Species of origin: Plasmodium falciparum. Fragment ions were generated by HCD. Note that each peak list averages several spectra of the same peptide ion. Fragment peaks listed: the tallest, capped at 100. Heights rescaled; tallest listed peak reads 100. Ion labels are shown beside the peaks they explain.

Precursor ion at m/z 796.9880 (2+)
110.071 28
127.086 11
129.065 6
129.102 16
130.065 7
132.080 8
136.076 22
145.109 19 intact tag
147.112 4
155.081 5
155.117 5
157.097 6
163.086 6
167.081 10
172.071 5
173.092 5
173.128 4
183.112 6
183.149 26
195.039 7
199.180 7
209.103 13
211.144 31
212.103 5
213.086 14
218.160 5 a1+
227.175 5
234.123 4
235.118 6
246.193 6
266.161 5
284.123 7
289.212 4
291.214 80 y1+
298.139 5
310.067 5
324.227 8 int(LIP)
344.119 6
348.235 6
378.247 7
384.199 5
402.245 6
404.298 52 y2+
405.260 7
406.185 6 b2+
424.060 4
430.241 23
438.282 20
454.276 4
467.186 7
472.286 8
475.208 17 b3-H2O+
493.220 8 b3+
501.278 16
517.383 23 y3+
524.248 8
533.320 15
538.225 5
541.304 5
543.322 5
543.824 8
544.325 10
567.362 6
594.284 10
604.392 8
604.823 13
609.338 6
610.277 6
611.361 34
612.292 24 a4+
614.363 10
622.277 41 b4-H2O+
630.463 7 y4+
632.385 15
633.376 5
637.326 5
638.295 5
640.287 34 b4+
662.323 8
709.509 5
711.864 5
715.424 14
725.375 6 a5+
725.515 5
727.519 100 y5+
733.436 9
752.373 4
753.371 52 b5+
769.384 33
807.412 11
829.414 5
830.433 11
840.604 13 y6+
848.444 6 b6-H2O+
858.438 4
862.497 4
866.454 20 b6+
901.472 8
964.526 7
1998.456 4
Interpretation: [iTRAQ4plex]-TC[Carbamidomethyl]SFLIPLLIK[iTRAQ4plex]
Conf.: secure
Mods: an iTRAQ 4-plex tag on the N-terminus, carbamidomethylation on C2 and an iTRAQ 4-plex tag on K11 | Molecular formula: C70[13C]6H129N15[15N]2O17S | Matched intensity: 41% | Cleavages seen: 9 of 10 | Order not fixed by the main ion series: T1-C2